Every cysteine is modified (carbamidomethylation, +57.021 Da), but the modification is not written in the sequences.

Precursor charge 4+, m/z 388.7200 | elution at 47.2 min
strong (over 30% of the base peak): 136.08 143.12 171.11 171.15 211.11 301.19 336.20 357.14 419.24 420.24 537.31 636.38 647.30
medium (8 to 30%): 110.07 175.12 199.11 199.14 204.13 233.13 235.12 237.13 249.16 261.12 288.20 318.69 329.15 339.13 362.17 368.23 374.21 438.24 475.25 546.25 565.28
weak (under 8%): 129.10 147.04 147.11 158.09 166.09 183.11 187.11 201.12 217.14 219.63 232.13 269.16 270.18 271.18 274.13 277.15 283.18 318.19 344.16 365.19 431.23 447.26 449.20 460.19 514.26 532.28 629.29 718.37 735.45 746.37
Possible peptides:
  TPYLGDVAVVVHPGK [0.99]
Modified residues: none
Protein match: Dihydropyrimidinase-related protein 5 (DPYSL5, Q9BPU6)
Residues: 490-504
Precursor neutral mass: 1550.851 Da
Residues the ladder does not order: T1-P2
Annotation:
y1 +K	147.11
y2 +G	204.13
y3 +P	301.19
y4 +H	438.24
y4^2	219.63
y5 +V	537.31
y5^2	269.16
y6 +V	636.38
y6^2	318.69
y7 +V	735.45
y7^2	368.23
b2 +TP	199.11
b3 +Y	362.17
b4 +L	475.25
b5 +G	532.28
b6 +D	647.30
b7 +V	746.37
y1-H2O	129.10
y2-NH3	187.11
y3-H2O	283.18
b3-H2O	344.16
b5-H2O	514.26
b6-H2O	629.29
a2	171.11
a4	447.26
a7	718.37
int(VV-CO)	171.15
int(VV)	199.14
int(PY-CO)	233.13
int(HP)	235.12
int(VH)	237.13
int(YL-CO)	249.16
int(PY)	261.12
int(VAV)	270.18
int(YL)	277.15
int(VVH)	336.20
int(PYL)	374.21
int(PYLG)	431.23
int(YLGD)	449.20
int(PYLGD)	546.25
immonium H	110.07
immonium Y	136.08

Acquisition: Species: Homo sapiens. The enzyme used for digestion was trypsin. Precursors were fragmented using HCD.